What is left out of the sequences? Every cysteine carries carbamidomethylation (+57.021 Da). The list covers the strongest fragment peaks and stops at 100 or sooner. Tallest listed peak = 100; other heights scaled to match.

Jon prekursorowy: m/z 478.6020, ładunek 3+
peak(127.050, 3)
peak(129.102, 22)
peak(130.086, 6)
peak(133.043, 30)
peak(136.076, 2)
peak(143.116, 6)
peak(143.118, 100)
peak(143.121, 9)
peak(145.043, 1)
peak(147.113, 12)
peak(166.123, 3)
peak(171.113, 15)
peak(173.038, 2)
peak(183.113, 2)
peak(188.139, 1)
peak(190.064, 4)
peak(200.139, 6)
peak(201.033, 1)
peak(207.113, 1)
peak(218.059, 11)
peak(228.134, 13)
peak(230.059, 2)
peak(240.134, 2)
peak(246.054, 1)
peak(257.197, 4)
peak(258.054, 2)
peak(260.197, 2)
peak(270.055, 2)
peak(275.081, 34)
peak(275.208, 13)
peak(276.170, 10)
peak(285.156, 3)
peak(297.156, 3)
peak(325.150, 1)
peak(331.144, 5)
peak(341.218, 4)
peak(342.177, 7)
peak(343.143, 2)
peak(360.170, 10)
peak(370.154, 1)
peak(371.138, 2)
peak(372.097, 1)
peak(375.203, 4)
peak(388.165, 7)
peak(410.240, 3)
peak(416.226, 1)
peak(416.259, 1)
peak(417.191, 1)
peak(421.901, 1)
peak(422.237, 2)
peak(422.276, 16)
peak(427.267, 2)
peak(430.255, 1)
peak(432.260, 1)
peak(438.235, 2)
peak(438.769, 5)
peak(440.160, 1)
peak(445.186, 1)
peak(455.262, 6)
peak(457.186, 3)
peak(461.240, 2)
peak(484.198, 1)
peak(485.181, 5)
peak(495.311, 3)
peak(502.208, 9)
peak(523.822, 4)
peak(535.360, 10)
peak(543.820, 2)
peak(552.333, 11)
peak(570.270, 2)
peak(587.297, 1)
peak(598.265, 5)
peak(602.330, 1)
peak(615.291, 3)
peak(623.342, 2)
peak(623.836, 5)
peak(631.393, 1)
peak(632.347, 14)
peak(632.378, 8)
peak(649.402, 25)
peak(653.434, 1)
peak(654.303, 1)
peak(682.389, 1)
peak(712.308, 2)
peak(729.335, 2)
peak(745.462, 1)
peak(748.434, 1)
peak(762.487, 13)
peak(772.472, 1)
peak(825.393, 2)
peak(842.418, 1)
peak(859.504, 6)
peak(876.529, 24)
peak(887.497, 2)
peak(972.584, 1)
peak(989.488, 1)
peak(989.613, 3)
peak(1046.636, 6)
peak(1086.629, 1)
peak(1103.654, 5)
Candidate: GLCGGLNINLFKK (0.99)
Molecular formula: C64H108N18O17S; Monoisotopic mass: 1432.7861 Da; Species: Escherichia coli; Precursor neutral mass: 1432.784 Da; Residues the ladder does not order: G1-L2
Matched peaks: 147.113 y1; 275.208 y2; 422.276 y3; 535.360 y4; 649.402 y5; 762.487 y6; 876.529 y7; 438.769 y7^2; 989.613 y8; 495.311 y8^2; 1046.636 y9; 523.822 y9^2; 1103.654 y10; 552.333 y10^2; 632.347 y11^2; 421.901 y11^3; 171.113 b2; 331.144 b3; 388.165 b4; 445.186 b5; 129.102 y1-18; 130.086 y1-17; 257.197 y2-18; 632.378 y5-17; 745.462 y6-17; 859.504 y7-17; 430.255 y7-17^2; 972.584 y8-17; 1086.629 y10-17; 543.820 y10-17^2; 623.836 y11-17^2; 370.154 b4-18; 654.303 b7-18; 143.118 a2; 360.170 a4; 417.191 a5; 190.064 internal CG-28; 200.139 internal LN-28; 218.059 internal CG; 228.134 internal LN; 275.081 internal CGG; 276.170 internal FK; 285.156 internal GLN; 341.218 internal LNI; 342.177 internal NIN; 375.203 internal NLF; 455.262 internal LNIN; 133.043 imm(C(cam)); 422.237 y11^3+i

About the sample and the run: The specimen is from Escherichia coli. Recorded for this sample: run type: fraction series; strain: K12; material: affinity pull-down eluate from cell lysate; genotype: SPA-tagged nusG; treatment: anti-FLAG pull-down, bait NusG; extract: sulfo-SDA crosslinked tryptic peptides, peptide size exclusion fraction; fraction: SEC fraction 10. Proteins were proteolysed with trypsin. Which instrument? Orbitrap Fusion Lumos.